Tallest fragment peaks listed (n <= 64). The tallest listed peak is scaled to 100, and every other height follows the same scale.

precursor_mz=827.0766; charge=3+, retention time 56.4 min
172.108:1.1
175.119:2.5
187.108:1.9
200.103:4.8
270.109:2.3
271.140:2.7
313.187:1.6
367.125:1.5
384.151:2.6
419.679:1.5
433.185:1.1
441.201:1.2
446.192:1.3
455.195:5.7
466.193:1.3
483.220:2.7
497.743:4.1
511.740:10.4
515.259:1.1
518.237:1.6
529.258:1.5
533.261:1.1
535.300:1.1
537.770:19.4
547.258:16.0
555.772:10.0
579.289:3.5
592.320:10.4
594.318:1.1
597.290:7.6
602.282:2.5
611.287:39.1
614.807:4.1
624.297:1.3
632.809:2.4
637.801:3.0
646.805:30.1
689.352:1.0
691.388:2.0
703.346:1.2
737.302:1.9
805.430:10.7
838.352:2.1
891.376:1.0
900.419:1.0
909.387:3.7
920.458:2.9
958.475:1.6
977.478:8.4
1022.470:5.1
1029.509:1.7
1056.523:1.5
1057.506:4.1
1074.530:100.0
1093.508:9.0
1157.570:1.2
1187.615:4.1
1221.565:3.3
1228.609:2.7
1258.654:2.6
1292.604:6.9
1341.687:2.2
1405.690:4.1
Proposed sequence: SVEM[Oxidation]HHTALAQAIPGDNVGFNVR
Match confidence: 0.99
Also possible: -
Modified residues: oxidation on M4
Chemical formula: C106H167N33O34S
Theoretical neutral mass: 2478.2074 Da
Protein match: Elongation factor 1-alpha (EHI_052400, C4MAC9)
Species: Entamoeba histolytica
Order not fixed by the main ion series: S1-V2, E3-H6, F20-V22
Labelled peaks: 172.108 AQ-CO internal, 175.119 y1, 187.108 b2, 200.103 AQ internal, 270.109 PGD internal, 271.140 AQA internal, 313.187 LAQ internal, 384.151 PGDN internal, 419.679 b7++, 446.192 b8-H2O++, 455.195 b8++, 483.220 PGDNV internal, 511.740 b9++, 529.258 y10-NH3++, 535.300 y4, 537.770 y10++, 547.258 b10++, 592.320 y5, 602.282 b11-H2O++, 611.287 b11++, 637.801 b12-H2O++, 646.805 b12++, 691.388 y6, 703.346 b13++, 737.302 b6, 805.430 y7, 838.352 b7, 891.376 b8-H2O, 909.387 b8, 920.458 y8, 958.475 b9-CH4SO, 977.478 y9, 1022.470 b9, 1029.509 b10-CH4SO, 1056.523 y10-H2O, 1057.506 y10-NH3, 1074.530 y10, 1093.508 b10, 1157.570 b11-CH4SO, 1187.615 y11, 1221.565 b11, 1228.609 b12-CH4SO, 1258.654 y12, 1292.604 b12, 1341.687 b13-CH4SO, 1405.690 b13

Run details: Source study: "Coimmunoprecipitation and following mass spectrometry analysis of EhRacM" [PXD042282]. The biological source of the sample is Entamoeba histolytica HM-1:IMSS. Sample details: strain: HM-1:IMSS; material: trophozoites; genotype: HA-EhRacM overexpression; treatment: DSP crosslinking; medium: BIS medium; extract: anti-HA co-immunoprecipitation eluate. Enzyme used for proteolysis: trypsin. Spectra from Orbitrap Fusion Lumos.